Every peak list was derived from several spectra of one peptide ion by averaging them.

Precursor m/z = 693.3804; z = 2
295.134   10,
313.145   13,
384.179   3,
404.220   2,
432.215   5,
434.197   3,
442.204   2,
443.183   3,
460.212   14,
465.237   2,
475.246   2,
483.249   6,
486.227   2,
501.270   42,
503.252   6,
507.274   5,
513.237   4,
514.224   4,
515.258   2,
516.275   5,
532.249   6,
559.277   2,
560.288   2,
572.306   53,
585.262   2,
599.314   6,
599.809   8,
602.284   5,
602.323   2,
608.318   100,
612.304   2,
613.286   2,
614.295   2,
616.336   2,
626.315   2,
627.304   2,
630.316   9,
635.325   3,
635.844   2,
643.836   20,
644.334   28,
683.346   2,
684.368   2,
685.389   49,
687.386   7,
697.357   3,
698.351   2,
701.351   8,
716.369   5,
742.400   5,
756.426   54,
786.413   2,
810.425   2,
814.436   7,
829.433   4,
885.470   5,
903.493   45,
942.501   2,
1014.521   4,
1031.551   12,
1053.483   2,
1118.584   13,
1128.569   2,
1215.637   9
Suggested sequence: VAPSQFAIAPGATR, 0.99
Fragment matches: 404.220 y_4 | 501.270 y_5 | 572.306 y_6 | 685.389 y_7 | 756.426 y_8 | 903.493 y_9 | 1031.551 y_10 | 516.275 y_10^2 | 1118.584 y_11 | 1215.637 y_12 | 608.318 y_12^2 | 643.836 y_13^2 | 483.249 b_5 | 630.316 b_6 | 701.351 b_7 | 814.436 b_8 | 885.470 b_9 | 1014.521 y_10-17 | 507.274 y_10-18^2 | 599.314 y_12-18^2 | 599.809 y_12-17^2 | 635.325 y_13-17^2 | 465.237 b_5-18 | 612.304 b_6-18 | 613.286 b_6-17 | 683.346 b_7-18 | 602.323 a_6 | 684.368 prec-18^2 | 295.134 int. PSQ-18 | 313.145 int. PSQ | 384.179 int. APSQ | 434.197 int. SQFA | 460.212 int. PSQF | 644.334 int. PSQFAI

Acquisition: Source species: Zea mays. The experiment used CID for fragmentation.